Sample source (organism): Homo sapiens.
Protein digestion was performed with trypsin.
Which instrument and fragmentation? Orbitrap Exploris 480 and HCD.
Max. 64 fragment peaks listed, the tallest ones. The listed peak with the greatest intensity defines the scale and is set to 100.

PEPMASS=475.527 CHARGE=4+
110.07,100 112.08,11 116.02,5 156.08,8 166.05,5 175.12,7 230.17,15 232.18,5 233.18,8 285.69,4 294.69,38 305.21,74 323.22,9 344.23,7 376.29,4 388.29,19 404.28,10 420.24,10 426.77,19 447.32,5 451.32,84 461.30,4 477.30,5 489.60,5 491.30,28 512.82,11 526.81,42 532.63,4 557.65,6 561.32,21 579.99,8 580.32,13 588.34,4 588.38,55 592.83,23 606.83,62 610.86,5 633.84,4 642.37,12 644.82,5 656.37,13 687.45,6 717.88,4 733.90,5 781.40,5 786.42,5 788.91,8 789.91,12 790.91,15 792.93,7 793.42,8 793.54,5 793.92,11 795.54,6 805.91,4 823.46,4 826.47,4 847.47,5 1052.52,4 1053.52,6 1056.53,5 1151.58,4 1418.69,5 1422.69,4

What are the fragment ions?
{"451.32": "y1 +K(+304.21)", "588.38": "y2 +H", "294.69": "y2++", "687.45": "y3 +V", "344.23": "y3++", "847.47": "y4 +C(+57.02)", "420.24": "b1 +(+304.21)-D", "426.77": "b2++ +K(+304.21)", "491.30": "b3++ +E", "526.81": "b4++ +A", "606.83": "b5++ +C(+57.02)", "656.37": "b6++ +V", "110.07": "imm(H)", "305.21": "tag ion"}

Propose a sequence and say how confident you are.
(+304.21)-DK(+304.21)EAC(+57.02)VHK(+304.21), 0.99